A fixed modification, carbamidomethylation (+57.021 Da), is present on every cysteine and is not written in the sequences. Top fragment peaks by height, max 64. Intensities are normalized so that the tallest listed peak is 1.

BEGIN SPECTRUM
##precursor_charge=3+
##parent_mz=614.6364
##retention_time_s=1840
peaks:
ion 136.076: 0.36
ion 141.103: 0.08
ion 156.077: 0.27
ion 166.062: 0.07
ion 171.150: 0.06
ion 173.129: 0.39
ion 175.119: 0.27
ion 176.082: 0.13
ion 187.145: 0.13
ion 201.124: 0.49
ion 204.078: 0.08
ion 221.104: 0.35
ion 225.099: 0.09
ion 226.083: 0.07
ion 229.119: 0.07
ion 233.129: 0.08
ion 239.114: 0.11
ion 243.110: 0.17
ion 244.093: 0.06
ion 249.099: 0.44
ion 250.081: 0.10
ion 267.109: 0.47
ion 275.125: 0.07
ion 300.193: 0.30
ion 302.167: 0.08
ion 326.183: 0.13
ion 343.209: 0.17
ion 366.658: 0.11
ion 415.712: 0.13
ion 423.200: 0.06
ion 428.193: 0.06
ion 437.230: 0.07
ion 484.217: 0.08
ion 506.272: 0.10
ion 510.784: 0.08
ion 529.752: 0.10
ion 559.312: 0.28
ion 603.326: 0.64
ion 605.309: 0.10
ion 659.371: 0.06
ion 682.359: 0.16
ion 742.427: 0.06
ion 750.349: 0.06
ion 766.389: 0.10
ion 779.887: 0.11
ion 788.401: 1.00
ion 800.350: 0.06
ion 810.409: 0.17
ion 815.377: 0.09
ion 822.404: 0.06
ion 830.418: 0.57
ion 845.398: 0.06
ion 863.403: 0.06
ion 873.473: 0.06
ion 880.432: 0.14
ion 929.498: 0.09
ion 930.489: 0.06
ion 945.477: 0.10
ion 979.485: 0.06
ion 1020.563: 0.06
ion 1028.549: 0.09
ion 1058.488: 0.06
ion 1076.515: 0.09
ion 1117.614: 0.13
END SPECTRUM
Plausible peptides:
- EHPDRDLVNYPYPAR, 99%
Formula: C82H120N24O25; Explained intensity: 52%; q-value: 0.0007; Neutral mass: 1840.887 Da
What each peak is:
788.401 → y_13++
603.326 → y_5
201.124 → int. DL-CO
267.109 → b_2
249.099 → b_2-H2O
136.076 → imm. Y
175.119 → y_1
343.209 → y_3
682.359 → y_11++
880.432 → y_7
326.183 → y_3-NH3
239.114 → a_2
366.658 → b_6-H2O++
779.887 → y_13-NH3++
529.752 → b_9-H2O++
766.389 → y_6
506.272 → y_4
1076.515 → b_9
484.217 → int. PDRD
302.167 → y_5++
229.119 → int. DL
845.398 → b_7-H2O
863.403 → b_7
750.349 → b_12++
423.200 → b_7-H2O++

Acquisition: Peptides were generated by digestion with trypsin. Acquired with HCD fragmentation.